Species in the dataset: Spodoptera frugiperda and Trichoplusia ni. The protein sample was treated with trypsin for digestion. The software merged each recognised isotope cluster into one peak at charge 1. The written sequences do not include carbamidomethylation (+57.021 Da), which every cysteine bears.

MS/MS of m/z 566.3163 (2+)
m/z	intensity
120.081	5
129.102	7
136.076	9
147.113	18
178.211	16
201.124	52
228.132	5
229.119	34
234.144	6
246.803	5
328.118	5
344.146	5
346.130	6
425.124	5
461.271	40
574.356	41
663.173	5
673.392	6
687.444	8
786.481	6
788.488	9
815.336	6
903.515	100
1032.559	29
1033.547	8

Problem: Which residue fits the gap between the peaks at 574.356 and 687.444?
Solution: They sit 113.088 apart, and that matches leucine or isoleucine (L/I) (residue mass 113.084).

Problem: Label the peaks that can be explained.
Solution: 129.102 y1-H2O | 147.113 y1 | 201.124 a2 | 229.119 b2 | 234.144 y2 | 344.146 b3 | 461.271 y5 | 574.356 y6 | 687.444 y7 | 788.488 y8 | 903.515 y9 | 1032.559 y10

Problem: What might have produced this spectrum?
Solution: VEDTLIGGLSK
How sure: 99%

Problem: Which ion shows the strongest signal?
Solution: Peak at m/z 903.515, assigned y9: the last 9 residues (DTLIGGLSK), charge 1+.

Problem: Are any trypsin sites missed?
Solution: Zero.

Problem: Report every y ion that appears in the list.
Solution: y1, y2, y5, y6, y7, y8, y9 and y10.

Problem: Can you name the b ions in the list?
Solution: b2 and b3.